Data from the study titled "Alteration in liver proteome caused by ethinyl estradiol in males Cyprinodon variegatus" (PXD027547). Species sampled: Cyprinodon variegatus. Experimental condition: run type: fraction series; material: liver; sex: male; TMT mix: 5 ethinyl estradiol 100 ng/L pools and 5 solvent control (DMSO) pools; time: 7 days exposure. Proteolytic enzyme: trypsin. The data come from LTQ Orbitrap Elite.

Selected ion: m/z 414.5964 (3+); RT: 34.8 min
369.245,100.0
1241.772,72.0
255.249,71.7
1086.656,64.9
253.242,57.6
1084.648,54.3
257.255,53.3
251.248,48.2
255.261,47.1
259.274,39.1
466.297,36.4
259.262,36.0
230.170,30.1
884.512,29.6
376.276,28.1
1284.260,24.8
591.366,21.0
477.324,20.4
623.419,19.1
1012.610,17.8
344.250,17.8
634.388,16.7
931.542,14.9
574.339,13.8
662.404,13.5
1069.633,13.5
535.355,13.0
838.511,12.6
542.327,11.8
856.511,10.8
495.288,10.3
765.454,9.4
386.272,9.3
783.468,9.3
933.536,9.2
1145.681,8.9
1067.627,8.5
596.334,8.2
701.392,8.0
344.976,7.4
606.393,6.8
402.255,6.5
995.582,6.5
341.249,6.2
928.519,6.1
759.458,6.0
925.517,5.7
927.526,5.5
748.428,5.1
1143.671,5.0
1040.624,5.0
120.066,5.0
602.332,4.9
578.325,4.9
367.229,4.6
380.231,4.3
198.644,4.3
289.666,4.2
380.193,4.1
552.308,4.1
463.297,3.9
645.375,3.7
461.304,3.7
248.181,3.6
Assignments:
* 376.276 = y1 +K(tmt)
* 477.324 = y2 +T
* 591.366 = y3 +N
* 662.404 = y4 +A
* 759.458 = y5 +P
* 380.231 = y5++
* 856.511 = y6 +P
* 386.272 = b1 +(tmt)-R
* 765.454 = b5
* 574.339 = y3-NH3
* 645.375 = y4-NH3
* 466.297 = b2-NH3
* 634.388 = b4-NH3
* 748.428 = b5-NH3
* 1241.772 = precursor
* 230.170 = cleaved tag
Top hit: (tmt)-RPPANTK(tmt) (prob. 0.99)
Monoisotopic mass: 1240.7658 Da
Backbone bonds with an ion: 6 of 6
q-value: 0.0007
Protein match: 40S ribosomal protein S8 (A0A3Q2EBP2)
Protein positions: 61-67
Organism: Cyprinodon variegatus
Cleavage: one end was not made by the enzyme
Order not fixed by the main ion series: none